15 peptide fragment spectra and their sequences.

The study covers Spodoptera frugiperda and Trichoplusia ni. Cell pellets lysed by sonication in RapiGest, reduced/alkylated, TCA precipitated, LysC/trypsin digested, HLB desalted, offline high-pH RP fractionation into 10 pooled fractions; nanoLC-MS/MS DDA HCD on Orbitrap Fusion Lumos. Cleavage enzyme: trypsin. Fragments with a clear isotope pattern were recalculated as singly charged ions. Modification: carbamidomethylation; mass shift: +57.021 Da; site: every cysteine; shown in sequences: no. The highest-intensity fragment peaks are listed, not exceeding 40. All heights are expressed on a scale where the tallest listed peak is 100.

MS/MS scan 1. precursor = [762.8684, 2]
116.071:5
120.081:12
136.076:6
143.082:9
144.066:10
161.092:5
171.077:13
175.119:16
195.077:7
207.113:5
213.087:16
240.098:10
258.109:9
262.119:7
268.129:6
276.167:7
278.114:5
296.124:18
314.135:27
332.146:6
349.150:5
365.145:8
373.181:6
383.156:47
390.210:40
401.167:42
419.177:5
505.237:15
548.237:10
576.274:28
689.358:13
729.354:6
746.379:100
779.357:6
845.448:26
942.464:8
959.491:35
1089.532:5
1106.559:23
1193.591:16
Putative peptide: (ac)-TSTSFNVGLADNTR
ID confidence: 99%
Calculated mass: 1523.7216 Da
Precursor mass error: +0.4 ppm
Peaks accounted for: 175.119 (y1) | 276.167 (y2) | 390.210 (y3) | 505.237 (y4) | 576.274 (y5) | 689.358 (y6) | 746.379 (y7) | 845.448 (y8) | 959.491 (y9) | 1106.559 (y10) | 1193.591 (y11) | 144.066 (b1) | 332.146 (b3) | 419.177 (b4) | 779.357 (b7) | 373.181 (y3-17) | 729.354 (y7-17) | 942.464 (y9-17) | 1089.532 (y10-17) | 213.087 (b2-18) | 314.135 (b3-18) | 401.167 (b4-18) | 548.237 (b5-18) | 116.071 (a1) | 262.119 (internal FN) | 349.150 (internal SFN) | 120.081 (Imm-F)

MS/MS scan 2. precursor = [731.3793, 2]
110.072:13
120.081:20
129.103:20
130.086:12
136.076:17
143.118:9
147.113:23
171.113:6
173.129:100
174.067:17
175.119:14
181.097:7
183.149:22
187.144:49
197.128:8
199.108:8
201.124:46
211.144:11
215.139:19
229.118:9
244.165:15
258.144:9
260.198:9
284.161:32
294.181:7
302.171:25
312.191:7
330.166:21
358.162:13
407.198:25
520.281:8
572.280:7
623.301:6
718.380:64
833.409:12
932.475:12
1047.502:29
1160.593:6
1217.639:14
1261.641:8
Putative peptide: SITLDVDPTIMEK
ID confidence: 99%
Calculated mass: 1460.7432 Da
Precursor mass error: +0.5 ppm
Peaks accounted for: 147.113 (y1) | 407.198 (y3) | 520.281 (y4) | 718.380 (y6) | 833.409 (y7) | 932.475 (y8) | 1047.502 (y9) | 1160.593 (y10) | 1261.641 (y11) | 201.124 (b2) | 302.171 (b3) | 129.103 (y1-18) | 130.086 (y1-17) | 258.144 (y2-18) | 572.280 (y10-17^2) | 284.161 (b3-18) | 173.129 (a2) | 171.113 (internal PT-28) | 181.097 (internal PT-18) | 187.144 (internal IT-28) | 197.128 (internal IT-18) | 199.108 (internal PT) | 215.139 (internal IT) | 229.118 (internal LD) | 294.181 (internal PTI-18) | 312.191 (internal PTI) | 330.166 (internal TLD)

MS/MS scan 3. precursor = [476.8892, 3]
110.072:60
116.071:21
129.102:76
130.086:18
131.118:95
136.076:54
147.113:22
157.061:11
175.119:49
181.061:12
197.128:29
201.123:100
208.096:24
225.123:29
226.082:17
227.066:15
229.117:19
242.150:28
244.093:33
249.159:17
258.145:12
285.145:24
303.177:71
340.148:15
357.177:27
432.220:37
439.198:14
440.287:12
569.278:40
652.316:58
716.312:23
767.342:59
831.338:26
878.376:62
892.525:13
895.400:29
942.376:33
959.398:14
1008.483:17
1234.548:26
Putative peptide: LQDLQDM(ox)HEQR
ID confidence: 99%
Calculated mass: 1427.6463 Da
Precursor mass error: -0.4 ppm
Peaks accounted for: 175.119 (y1) | 303.177 (y2) | 432.220 (y3) | 569.278 (y4) | 285.145 (y4^2) | 716.312 (y5) | 831.338 (y6) | 959.398 (y7) | 242.150 (b2) | 357.177 (b3) | 652.316 (y5-64) | 767.342 (y6-64) | 895.400 (y7-64) | 942.376 (y7-17) | 1008.483 (y8-64) | 225.123 (b2-17) | 340.148 (b3-17) | 110.072 (Imm-H)

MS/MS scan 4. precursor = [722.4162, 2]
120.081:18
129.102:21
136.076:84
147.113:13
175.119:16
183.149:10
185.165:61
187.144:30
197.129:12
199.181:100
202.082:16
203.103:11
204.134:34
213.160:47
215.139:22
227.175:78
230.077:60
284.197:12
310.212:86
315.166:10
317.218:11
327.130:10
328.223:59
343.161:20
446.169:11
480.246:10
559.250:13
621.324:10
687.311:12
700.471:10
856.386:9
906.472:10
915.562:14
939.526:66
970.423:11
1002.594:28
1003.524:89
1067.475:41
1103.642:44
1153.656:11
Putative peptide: IITLPSNM(ox)LQLGK
ID confidence: 99%
Calculated mass: 1442.8167 Da
Precursor mass error: +0.8 ppm
Peaks accounted for: 147.113 (y1) | 204.134 (y2) | 317.218 (y3) | 906.472 (y8) | 1003.524 (y9) | 227.175 (b2) | 328.223 (b3) | 129.102 (y1-18) | 939.526 (y9-64) | 1153.656 (y11-64) | 310.212 (b3-18) | 199.181 (a2) | 446.169 (internal PSNM(ox)) | 559.250 (internal PSNM(ox)L) | 687.311 (internal PSNM(ox)LQ)

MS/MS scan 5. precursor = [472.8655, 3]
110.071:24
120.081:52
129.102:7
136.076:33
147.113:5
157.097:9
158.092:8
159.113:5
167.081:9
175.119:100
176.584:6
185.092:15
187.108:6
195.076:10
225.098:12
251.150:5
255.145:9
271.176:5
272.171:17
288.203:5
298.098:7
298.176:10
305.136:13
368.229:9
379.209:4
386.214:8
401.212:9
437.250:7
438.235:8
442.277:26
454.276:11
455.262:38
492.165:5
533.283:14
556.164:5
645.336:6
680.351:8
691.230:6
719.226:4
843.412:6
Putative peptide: EM(ox)CHYFFNPR
ID confidence: 99%
Calculated mass: 1415.5751 Da
Precursor mass error: -0.3 ppm
Peaks accounted for: 175.119 (y1) | 272.171 (y2) | 386.214 (y3) | 533.283 (y4) | 680.351 (y5) | 843.412 (y6) | 158.092 (y1-17) | 255.145 (y2-17) | 556.164 (b4-18) | 719.226 (b5-18) | 298.098 (internal CH) | 110.071 (Imm-H) | 120.081 (Imm-F) | 136.076 (Imm-Y)

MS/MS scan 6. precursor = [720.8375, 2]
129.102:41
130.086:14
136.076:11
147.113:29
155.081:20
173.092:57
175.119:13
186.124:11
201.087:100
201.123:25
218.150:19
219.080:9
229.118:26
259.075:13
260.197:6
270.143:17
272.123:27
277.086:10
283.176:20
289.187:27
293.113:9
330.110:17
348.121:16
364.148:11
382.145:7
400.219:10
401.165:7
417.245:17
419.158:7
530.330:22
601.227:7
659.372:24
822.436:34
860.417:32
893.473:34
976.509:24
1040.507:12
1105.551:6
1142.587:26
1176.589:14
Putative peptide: AEAEM(ox)AYELQAAK
ID confidence: 99%
Calculated mass: 1439.6602 Da
Precursor mass error: +0.1 ppm
Peaks accounted for: 147.113 (y1) | 218.150 (y2) | 289.187 (y3) | 417.245 (y4) | 530.330 (y5) | 659.372 (y6) | 822.436 (y7) | 893.473 (y8) | 1040.507 (y9) | 201.087 (b2) | 272.123 (b3) | 401.165 (b4) | 129.102 (y1-18) | 130.086 (y1-17) | 201.123 (y2-17) | 400.219 (y4-17) | 976.509 (y9-64) | 1105.551 (y10-64) | 1176.589 (y11-64) | 601.227 (b6-18) | 173.092 (a2) | 219.080 (internal M(ox)A) | 259.075 (internal EM(ox)-18) | 277.086 (internal EM(ox)) | 293.113 (internal YE) | 330.110 (internal AEM(ox)-18) | 348.121 (internal AEM(ox)) | 364.148 (internal AYE) | 382.145 (internal M(ox)AY) | 419.158 (internal AEM(ox)A) | 136.076 (Imm-Y)

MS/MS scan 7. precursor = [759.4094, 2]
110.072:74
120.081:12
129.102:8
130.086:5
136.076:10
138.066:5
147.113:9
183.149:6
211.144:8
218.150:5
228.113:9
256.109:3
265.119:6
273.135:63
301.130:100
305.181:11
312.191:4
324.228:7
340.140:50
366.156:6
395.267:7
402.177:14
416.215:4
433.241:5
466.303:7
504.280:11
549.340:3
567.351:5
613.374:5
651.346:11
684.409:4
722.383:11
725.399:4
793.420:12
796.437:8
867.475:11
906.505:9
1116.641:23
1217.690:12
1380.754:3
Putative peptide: HYTPLLAAFAQSAK
ID confidence: 99%
Calculated mass: 1516.8038 Da
Precursor mass error: +0.3 ppm
Peaks accounted for: 147.113 (y1) | 218.150 (y2) | 305.181 (y3) | 433.241 (y4) | 504.280 (y5) | 651.346 (y6) | 722.383 (y7) | 793.420 (y8) | 906.505 (y9) | 1116.641 (y11) | 1217.690 (y12) | 1380.754 (y13) | 301.130 (b2) | 402.177 (b3) | 725.399 (b6) | 796.437 (b7) | 867.475 (b8) | 129.102 (y1-18) | 130.086 (y1-17) | 416.215 (y4-17) | 273.135 (a2) | 183.149 (internal PL-28) | 211.144 (internal PL) | 265.119 (internal YT) | 312.191 (internal TPL) | 324.228 (internal PLL) | 395.267 (internal PLLA) | 466.303 (internal PLLAA) | 613.374 (internal PLLAAF) | 110.072 (Imm-H) | 120.081 (Imm-F) | 136.076 (Imm-Y)

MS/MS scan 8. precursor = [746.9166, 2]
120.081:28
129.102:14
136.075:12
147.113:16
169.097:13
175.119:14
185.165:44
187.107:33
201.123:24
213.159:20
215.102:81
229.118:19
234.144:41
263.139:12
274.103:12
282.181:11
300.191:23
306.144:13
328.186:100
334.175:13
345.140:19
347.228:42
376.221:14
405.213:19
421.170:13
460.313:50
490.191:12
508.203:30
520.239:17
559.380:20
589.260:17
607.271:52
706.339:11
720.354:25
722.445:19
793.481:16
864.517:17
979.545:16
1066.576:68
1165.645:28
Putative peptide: VDIVSDAAYVILSK
ID confidence: 99%
Calculated mass: 1491.8185 Da
Precursor mass error: +0.1 ppm
Peaks accounted for: 147.113 (y1) | 234.144 (y2) | 347.228 (y3) | 460.313 (y4) | 559.380 (y5) | 722.445 (y6) | 793.481 (y7) | 864.517 (y8) | 979.545 (y9) | 1066.576 (y10) | 1165.645 (y11) | 215.102 (b2) | 328.186 (b3) | 129.102 (y1-18) | 187.107 (a2) | 300.191 (a3) | 185.165 (internal IV-28) | 201.123 (internal LS) | 213.159 (internal IV) | 229.118 (internal DI) | 263.139 (internal YV) | 274.103 (internal SDA) | 306.144 (internal AAY) | 334.175 (internal AYV) | 345.140 (internal SDAA) | 376.221 (internal YVI) | 405.213 (internal AAYV) | 421.170 (internal DAAY) | 136.075 (Imm-Y)

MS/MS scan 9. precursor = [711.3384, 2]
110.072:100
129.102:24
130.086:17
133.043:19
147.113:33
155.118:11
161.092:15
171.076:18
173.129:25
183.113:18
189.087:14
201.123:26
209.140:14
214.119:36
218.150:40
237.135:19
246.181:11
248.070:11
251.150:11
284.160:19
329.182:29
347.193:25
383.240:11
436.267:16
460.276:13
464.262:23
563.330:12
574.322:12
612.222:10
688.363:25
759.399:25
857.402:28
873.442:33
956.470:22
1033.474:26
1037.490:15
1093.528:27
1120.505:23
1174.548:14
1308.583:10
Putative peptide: ISTSCNANNIEAK
ID confidence: 99%
Calculated mass: 1420.6616 Da
Precursor mass error: +0.4 ppm
Source protein: Uncharacterized protein LOC118273926 (LOC118273926, A0A9R0ENP6)
Position in protein: 11-23
Peaks accounted for: 147.113 (y1) | 218.150 (y2) | 347.193 (y3) | 460.276 (y4) | 574.322 (y5) | 688.363 (y6) | 759.399 (y7) | 873.442 (y8) | 1033.474 (y9) | 1120.505 (y10) | 1308.583 (y12) | 201.123 (b2) | 129.102 (y1-18) | 130.086 (y1-17) | 329.182 (y3-18) | 183.113 (b2-18) | 284.160 (b3-18) | 173.129 (a2) | 161.092 (internal ST-28) | 171.076 (internal ST-18) | 189.087 (internal ST) | 248.070 (internal SC) | 133.043 (Imm-C(cam))

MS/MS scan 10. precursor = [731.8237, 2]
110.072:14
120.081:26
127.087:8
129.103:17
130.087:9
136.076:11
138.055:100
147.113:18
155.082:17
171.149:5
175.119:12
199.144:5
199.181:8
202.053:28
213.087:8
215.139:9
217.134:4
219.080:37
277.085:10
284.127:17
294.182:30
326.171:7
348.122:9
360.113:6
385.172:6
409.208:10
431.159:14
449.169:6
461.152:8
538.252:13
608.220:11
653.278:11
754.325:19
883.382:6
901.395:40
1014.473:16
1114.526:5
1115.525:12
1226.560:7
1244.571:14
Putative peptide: AM(ox)ETIFTDEDFK
ID confidence: 99%
Calculated mass: 1461.6334 Da
Precursor mass error: -0.4 ppm
Peaks accounted for: 147.113 (y1) | 294.182 (y2) | 409.208 (y3) | 538.252 (y4) | 653.278 (y5) | 754.325 (y6) | 901.395 (y7) | 1014.473 (y8) | 1115.525 (y9) | 1244.571 (y10) | 219.080 (b2) | 348.122 (b3) | 449.169 (b4) | 129.103 (y1-18) | 130.087 (y1-17) | 883.382 (y7-18) | 1226.560 (y10-18) | 155.082 (b2-64) | 284.127 (b3-64) | 385.172 (b4-64) | 431.159 (b4-18) | 215.139 (internal TI) | 277.085 (internal M(ox)E) | 461.152 (internal TDED) | 120.081 (Imm-F)

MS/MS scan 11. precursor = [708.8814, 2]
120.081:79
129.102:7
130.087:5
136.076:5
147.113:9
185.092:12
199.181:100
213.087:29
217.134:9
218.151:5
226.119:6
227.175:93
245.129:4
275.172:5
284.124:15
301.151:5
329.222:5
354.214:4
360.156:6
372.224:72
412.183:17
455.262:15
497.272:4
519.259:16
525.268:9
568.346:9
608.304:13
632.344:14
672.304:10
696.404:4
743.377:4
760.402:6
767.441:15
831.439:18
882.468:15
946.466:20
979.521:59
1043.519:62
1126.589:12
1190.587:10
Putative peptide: LLFPDAQLM(ox)PGAK
ID confidence: 99%
Calculated mass: 1415.7483 Da
Precursor mass error: -0.0 ppm
Source protein: pseudouridine 5'-phosphatase (LOC118277999, A0A2H1WMW9)
Position in protein: 82-94
Peaks accounted for: 147.113 (y1) | 218.151 (y2) | 275.172 (y3) | 372.224 (y4) | 519.259 (y5) | 632.344 (y6) | 760.402 (y7) | 831.439 (y8) | 946.466 (y9) | 1043.519 (y10) | 1190.587 (y11) | 227.175 (b2) | 129.102 (y1-18) | 130.087 (y1-17) | 354.214 (y4-18) | 455.262 (y5-64) | 568.346 (y6-64) | 696.404 (y7-64) | 743.377 (y7-17) | 767.441 (y8-64) | 882.468 (y9-64) | 979.521 (y10-64) | 1126.589 (y11-64) | 199.181 (a2) | 185.092 (internal PD-28) | 213.087 (internal PD) | 217.134 (internal FP-28) | 226.119 (internal PGA) | 245.129 (internal FP) | 284.124 (internal PDA) | 360.156 (internal FPD) | 412.183 (internal PDAQ) | 525.268 (internal PDAQL) | 672.304 (internal PDAQLM(ox)) | 120.081 (Imm-F)

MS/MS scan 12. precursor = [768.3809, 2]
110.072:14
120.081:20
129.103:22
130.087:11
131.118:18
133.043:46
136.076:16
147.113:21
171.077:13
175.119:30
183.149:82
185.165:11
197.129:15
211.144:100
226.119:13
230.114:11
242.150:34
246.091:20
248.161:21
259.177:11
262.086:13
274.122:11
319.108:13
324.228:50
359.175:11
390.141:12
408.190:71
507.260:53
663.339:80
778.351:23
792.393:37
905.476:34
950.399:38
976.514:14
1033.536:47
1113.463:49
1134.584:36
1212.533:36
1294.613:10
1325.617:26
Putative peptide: GALCTGALEGVVCTK
ID confidence: 99%
Calculated mass: 1534.7483 Da
Precursor mass error: -0.7 ppm
Peaks accounted for: 147.113 (y1) | 248.161 (y2) | 408.190 (y3) | 507.260 (y4) | 792.393 (y7) | 905.476 (y8) | 976.514 (y9) | 1033.536 (y10) | 1134.584 (y11) | 1294.613 (y12) | 242.150 (b3) | 129.103 (y1-18) | 130.087 (y1-17) | 230.114 (internal TGA) | 319.108 (internal CTG) | 359.175 (internal VVC) | 133.043 (Imm-C(cam))

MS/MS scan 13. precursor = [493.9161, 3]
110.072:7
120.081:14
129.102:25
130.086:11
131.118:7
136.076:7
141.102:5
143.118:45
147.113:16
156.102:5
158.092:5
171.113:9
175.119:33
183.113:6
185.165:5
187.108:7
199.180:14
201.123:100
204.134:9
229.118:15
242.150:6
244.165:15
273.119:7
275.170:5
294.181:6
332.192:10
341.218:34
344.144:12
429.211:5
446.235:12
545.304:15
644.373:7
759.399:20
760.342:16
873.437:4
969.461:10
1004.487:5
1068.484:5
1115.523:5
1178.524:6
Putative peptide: GILQCM(ox)EYKPPK
ID confidence: 90%
Calculated mass: 1478.7262 Da
Precursor mass error: +0.2 ppm
Peaks accounted for: 147.113 (y1) | 244.165 (y2) | 341.218 (y3) | 1068.484 (y8) | 171.113 (b2) | 129.102 (y1-18) | 130.086 (y1-17) | 1004.487 (y8-64) | 1178.524 (y9-18) | 143.118 (a2) | 136.076 (Imm-Y)

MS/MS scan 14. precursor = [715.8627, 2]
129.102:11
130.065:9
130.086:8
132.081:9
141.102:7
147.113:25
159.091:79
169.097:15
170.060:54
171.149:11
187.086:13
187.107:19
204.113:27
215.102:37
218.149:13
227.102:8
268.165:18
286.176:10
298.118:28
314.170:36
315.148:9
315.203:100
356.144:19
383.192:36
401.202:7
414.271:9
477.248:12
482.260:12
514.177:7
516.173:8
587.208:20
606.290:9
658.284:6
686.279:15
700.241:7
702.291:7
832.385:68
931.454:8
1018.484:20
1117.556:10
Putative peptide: VDVVSVPEECAVK
ID confidence: 99%
Calculated mass: 1429.7123 Da
Precursor mass error: -1.0 ppm
Source protein: peptidylprolyl isomerase (LOC118277063, A0A9R0DFR9)
Position in protein: 27-39
Peaks accounted for: 147.113 (y1) | 477.248 (y4) | 606.290 (y5) | 832.385 (y7) | 931.454 (y8) | 1018.484 (y9) | 1117.556 (y10) | 215.102 (b2) | 314.170 (b3) | 129.102 (y1-18) | 130.086 (y1-17) | 482.260 (b5-18) | 187.107 (a2) | 286.176 (a3) | 356.144 (internal PEE) | 401.202 (internal DVVS) | 516.173 (internal PEEC) | 587.208 (internal PEECA) | 686.279 (internal PEECAV)

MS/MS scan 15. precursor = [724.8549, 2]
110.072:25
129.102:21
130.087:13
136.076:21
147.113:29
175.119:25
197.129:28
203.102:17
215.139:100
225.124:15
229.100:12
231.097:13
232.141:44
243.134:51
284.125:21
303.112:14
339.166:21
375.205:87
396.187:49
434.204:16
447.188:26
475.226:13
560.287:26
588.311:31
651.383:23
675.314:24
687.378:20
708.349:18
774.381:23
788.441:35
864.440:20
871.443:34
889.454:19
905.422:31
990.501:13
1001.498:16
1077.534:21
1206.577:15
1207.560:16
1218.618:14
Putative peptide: TEDDSLHYISLR
ID confidence: 90%
Calculated mass: 1447.6943 Da
Precursor mass error: +0.6 ppm
Source protein: Anaphase-promoting complex subunit 5 (LOC118272985, A0A2H1VHZ5)
Position in protein: 589-600
Peaks accounted for: 175.119 (y1) | 651.383 (y5) | 788.441 (y6) | 1218.618 (y10) | 231.097 (b2) | 203.102 (a2) | 110.072 (Imm-H) | 136.076 (Imm-Y)